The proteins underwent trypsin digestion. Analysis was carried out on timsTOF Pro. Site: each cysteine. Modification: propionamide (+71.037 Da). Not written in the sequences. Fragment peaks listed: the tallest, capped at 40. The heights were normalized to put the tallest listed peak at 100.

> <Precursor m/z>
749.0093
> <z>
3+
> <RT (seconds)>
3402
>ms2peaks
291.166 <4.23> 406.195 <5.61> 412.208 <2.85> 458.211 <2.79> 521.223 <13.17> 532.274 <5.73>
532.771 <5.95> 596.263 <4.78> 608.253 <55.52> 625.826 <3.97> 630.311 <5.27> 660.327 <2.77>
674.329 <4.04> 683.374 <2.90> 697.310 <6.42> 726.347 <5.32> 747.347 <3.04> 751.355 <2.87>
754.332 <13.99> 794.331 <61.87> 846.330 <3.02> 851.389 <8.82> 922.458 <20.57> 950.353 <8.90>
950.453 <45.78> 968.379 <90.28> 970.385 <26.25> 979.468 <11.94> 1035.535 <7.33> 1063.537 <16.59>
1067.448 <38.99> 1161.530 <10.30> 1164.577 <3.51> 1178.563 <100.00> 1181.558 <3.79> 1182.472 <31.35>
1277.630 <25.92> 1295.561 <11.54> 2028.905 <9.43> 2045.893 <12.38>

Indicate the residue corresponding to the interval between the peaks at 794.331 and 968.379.
The difference is 174.048, which corresponds to cysteine (C) with propionamide, residue mass 174.046.

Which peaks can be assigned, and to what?
b11 (1178.563), y8 (968.379), y7 (794.331), y6 (608.253), b9 (950.453), y9 (1067.448), y10 (1182.472), b12 (1277.630), a9 (922.458), b10 (1063.537), b7 (754.332), y5 (521.223), y18 (2045.893), y11 (1295.561), b11-NH3 (1161.530), y18-NH3 (2028.905), b8 (851.389), b6 (697.310), b10++ (532.274), y4 (406.195), b13++ (726.347), b12-H2O++ (630.311), b5 (596.263), y3 (291.166)

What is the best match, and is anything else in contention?
AQQMHTGPVLDVCWSDDGSK
Probability: 99%

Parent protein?
mRNA export factor RAE1 (RAE1, P78406), residues 81 to 100.